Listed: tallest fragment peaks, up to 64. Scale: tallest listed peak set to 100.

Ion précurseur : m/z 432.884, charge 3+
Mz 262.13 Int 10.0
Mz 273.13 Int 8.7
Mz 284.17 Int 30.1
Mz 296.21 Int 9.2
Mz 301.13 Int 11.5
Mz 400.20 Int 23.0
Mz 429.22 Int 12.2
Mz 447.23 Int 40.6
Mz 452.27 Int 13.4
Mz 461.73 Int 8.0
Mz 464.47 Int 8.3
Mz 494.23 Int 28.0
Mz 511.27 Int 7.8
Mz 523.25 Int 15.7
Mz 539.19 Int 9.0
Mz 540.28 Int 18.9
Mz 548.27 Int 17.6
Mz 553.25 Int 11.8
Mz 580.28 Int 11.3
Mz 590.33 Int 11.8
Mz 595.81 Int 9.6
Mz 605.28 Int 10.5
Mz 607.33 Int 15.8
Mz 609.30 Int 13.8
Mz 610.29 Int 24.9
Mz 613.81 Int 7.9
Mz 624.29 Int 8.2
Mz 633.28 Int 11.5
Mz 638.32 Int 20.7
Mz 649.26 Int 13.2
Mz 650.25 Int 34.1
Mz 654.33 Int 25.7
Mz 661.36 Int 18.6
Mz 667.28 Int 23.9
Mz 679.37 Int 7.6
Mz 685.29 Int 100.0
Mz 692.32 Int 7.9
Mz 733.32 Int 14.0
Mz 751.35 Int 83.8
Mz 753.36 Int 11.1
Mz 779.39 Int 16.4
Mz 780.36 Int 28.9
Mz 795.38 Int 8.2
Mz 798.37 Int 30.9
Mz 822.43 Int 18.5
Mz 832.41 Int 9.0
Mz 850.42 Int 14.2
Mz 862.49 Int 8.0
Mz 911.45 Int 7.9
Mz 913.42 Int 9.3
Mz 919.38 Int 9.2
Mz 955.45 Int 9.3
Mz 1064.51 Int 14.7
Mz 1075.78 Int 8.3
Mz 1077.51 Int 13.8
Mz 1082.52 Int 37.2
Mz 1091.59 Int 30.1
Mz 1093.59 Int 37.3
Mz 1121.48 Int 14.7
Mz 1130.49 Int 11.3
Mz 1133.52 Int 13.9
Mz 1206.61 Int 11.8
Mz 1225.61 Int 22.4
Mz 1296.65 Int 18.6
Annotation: y2 = 284.17, y3 = 447.23, y5 = 685.29, y6 = 798.37, y7 = 911.45, y10 = 1225.61, b7 = 751.35, b8 = 850.42, y3-H2O = 429.22, y5-H2O = 667.28, y6-H2O = 780.36, b8-H2O = 832.41, b10-NH3 = 1133.52, a8 = 822.43, prec = 1296.65
Match: ALNSIIDVYHK, carrying an aluminium ion in place of three protons (+23.958 Da) at an undetermined site
How sure: probable
Protein match: Protein S100-A8 (S100A8, P05109)
Taxon: Homo sapiens
Precursor neutral mass: 1295.630 Da

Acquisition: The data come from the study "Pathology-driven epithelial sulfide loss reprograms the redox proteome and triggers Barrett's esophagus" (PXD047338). Sample: Homo sapiens. The sample: material: esophageal biopsy. The protease here was trypsin. Acquired on timsTOF Pro 2.